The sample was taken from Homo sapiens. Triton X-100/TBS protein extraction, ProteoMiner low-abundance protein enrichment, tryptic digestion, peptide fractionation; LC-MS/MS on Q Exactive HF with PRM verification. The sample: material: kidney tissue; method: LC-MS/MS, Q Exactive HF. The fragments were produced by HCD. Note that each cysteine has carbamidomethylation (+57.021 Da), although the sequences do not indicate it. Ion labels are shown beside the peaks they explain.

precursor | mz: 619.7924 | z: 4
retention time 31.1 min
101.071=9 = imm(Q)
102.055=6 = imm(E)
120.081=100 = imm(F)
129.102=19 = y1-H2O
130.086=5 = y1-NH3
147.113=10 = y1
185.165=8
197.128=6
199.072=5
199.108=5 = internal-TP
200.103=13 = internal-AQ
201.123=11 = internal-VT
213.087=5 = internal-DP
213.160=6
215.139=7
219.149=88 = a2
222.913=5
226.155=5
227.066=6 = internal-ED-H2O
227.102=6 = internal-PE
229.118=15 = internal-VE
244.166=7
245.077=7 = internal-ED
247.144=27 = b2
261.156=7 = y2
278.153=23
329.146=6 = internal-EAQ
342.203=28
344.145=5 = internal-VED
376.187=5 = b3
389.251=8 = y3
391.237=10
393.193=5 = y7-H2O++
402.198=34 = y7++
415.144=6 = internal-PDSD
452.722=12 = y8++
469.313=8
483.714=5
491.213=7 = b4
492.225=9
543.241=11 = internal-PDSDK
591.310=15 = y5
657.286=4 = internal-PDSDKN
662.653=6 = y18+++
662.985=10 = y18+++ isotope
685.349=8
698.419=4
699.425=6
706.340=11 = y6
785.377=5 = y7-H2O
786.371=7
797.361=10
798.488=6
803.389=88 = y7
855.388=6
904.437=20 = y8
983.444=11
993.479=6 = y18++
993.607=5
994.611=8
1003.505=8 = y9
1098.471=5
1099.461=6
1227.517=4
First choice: FVEDPEGNKEEAQVTPDSDKNK
Conf.: very high, 99%
Could also be: none close
Chemical formula: C104H162N28O42 | Theoretical neutral mass: 2475.1401 Da | Explained intensity: 74% | Source protein: Filamin-B (FLNB, O75369) | Residues: 292-313 | Species: Homo sapiens | Observed mass: 2475.140 Da